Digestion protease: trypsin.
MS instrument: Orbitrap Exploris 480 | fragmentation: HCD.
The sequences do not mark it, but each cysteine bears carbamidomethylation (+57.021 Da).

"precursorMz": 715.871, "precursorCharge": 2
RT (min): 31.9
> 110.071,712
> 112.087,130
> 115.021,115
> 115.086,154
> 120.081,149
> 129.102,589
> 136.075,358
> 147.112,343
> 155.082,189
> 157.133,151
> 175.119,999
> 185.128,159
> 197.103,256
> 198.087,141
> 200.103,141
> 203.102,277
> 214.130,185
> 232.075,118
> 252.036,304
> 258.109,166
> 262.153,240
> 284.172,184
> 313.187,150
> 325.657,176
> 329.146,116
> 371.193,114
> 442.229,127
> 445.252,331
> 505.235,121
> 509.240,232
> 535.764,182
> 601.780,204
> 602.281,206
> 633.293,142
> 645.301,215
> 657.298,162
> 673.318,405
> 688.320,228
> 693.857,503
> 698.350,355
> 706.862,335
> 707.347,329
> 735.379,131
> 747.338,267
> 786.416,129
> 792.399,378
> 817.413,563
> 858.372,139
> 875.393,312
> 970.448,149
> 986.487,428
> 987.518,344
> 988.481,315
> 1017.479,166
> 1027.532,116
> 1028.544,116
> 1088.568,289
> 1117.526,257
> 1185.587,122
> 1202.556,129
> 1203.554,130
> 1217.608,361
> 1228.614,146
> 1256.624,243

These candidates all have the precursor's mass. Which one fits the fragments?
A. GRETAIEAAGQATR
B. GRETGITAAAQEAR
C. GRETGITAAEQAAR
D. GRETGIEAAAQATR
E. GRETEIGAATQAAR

Candidate C. The b and y ion matches total 6 for A, 9 for B, 11 for C, 7 for D and 9 for E.

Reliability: very strong, 99%
Peak labels: {"112.087": "imm(R-17)", "175.119": "y1", "197.103": "b2-17", "214.130": "b2", "329.146": "int AEQ", "445.252": "y4", "698.350": "b7-17", "706.862": "prec-18^2+", "707.347": "prec-17^2+", "786.416": "b8", "817.413": "y8", "986.487": "b10", "987.518": "y10", "1088.568": "y11", "1185.587": "b12", "1217.608": "y12", "1256.624": "b13"}
Probable co-eluting peptide: LAQELQNQQDSR (2+, m/z 715.35): b2 185.128, y2 262.153, b3 313.187, b4 442.229, y4 505.235, y5 633.293, y6 747.338, y7 875.393, y8 988.481, y9 1117.526